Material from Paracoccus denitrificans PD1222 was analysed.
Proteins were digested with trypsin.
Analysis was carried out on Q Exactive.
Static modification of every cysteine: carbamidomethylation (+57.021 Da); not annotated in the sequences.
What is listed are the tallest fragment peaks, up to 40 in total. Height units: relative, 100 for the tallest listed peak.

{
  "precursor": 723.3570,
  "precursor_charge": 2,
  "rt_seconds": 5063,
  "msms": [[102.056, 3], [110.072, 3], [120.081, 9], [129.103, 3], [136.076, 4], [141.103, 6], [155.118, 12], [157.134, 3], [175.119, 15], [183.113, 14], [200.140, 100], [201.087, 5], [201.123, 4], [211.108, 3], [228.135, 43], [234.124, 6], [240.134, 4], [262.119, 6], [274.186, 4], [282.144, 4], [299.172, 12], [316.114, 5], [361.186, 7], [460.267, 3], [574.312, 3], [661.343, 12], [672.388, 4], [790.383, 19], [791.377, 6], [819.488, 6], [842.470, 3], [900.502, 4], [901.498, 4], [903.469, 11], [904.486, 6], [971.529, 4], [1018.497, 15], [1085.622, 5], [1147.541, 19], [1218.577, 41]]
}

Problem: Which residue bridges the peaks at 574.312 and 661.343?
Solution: The gap equals 87.031 and corresponds to serine (S), which has a residue mass of 87.032.

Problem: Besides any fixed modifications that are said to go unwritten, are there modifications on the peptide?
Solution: No, there is none to report.

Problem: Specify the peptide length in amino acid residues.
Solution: 12 residues long.

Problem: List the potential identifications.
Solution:
- NIAEDIESNWVR - 0.99

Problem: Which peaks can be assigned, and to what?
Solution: immonium E at 102.056; y1 at 175.119; a2 at 200.140; AE internal at 201.087; b2-NH3 at 211.108; b2 at 228.135; y2 at 274.186; b3-NH3 at 282.144; b3 at 299.172; AED internal at 316.114; y3 at 460.267; y4 at 574.312; y5 at 661.343; y6 at 790.383; y7 at 903.469; y8 at 1018.497; y9 at 1147.541; y10 at 1218.577

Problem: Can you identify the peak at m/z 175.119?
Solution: The ion y1 accounts for m/z 175.119: the last residue (R), charge 1+.

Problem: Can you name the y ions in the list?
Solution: y1, y2, y3, y4, y5, y6, y7, y8, y9 and y10.

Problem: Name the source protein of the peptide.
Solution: Periplasmic binding protein (Pden_4829, A1BBJ6), residues 230 to 241.

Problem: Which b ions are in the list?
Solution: b2 and b3.